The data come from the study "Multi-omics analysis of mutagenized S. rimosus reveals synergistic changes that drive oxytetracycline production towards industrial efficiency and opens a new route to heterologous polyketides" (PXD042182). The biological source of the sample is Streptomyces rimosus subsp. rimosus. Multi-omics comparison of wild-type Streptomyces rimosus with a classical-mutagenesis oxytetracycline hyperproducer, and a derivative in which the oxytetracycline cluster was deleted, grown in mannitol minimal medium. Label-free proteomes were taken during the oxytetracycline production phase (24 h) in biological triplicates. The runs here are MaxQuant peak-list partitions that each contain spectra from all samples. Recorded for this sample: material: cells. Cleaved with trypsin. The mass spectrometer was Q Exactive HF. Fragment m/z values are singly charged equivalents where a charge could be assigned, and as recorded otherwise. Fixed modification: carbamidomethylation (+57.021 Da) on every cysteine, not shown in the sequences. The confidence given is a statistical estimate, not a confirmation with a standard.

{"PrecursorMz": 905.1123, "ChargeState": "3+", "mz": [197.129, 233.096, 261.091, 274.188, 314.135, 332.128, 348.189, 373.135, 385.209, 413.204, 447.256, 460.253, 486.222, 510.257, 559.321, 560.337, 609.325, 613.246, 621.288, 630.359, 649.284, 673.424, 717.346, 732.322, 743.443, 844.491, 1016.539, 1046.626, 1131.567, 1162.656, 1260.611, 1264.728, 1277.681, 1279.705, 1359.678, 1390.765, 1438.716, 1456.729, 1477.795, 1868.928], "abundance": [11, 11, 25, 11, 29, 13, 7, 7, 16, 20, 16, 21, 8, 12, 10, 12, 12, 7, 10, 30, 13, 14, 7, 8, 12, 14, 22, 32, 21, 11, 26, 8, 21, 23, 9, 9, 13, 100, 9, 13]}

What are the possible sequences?
YDAEGIPVPTDVPVEDGDTIAVGEVR
Conf.: 0.99
Competing matches: none in contention

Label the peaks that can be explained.
197.129 [PV internal]; 261.091 [b2-H2O+]; 274.188 [y2+]; 314.135 [PTD internal]; 332.128 [b3-H2O+]; 373.135 [DAEG internal]; 385.209 [VGEV internal]; 413.204 [VPTD internal]; 460.253 [y4+]; 510.257 [PVPTD internal]; 559.321 [y5+]; 609.325 [PVPTDV internal]; 613.246 [PVEDGD internal]; 621.288 [a6+]; 630.359 [y6+]; 649.284 [b6+]; 743.443 [y7+]; 844.491 [y8+]; 1016.539 [y10+]; 1131.567 [y11+]; 1260.611 [y12+]; 1359.678 [y13+]; 1438.716 [y14-H2O+]; 1456.729 [y14+]; 1868.928 [y18+]